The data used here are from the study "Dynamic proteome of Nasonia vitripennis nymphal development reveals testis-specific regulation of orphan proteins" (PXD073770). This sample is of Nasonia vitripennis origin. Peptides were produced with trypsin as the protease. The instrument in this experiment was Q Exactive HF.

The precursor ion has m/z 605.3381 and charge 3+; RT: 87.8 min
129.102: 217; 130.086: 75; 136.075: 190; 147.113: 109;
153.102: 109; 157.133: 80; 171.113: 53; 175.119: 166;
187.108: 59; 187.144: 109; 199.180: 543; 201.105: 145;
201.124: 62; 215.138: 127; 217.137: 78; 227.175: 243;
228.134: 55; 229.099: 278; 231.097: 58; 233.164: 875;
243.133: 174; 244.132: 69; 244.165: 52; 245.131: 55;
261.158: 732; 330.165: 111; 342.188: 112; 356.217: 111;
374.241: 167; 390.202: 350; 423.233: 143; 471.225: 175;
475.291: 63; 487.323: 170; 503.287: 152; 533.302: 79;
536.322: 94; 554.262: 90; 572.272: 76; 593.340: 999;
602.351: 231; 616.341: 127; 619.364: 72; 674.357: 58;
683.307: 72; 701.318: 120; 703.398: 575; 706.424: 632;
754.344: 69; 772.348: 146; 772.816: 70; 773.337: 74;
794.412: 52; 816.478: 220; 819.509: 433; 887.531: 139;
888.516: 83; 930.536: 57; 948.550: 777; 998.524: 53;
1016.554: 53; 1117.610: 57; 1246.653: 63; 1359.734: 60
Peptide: LLPMIETEALTDLLNK
Match probability: 99%
Theoretical neutral mass: 1812.9907 Da
Marked peaks: 261.158 is y2, 703.398 is y6, 199.180 is a2, 227.175 is b2, 602.351 is y5, 816.478 is y7, 129.102 is y1-H2O, 471.225 is PMIE internal, 487.323 is y4, 374.241 is y3, 887.531 is y8, 701.318 is PMIETE internal, 330.165 is LTD internal, 147.113 is y1, 572.272 is PMIET internal, 130.086 is y1-NH3, 244.132 is y2-NH3, 1246.653 is y11, 1359.734 is y12, 1117.610 is y10, 998.524 is b9, 1016.554 is y9, 794.412 is y14++, 244.165 is y4++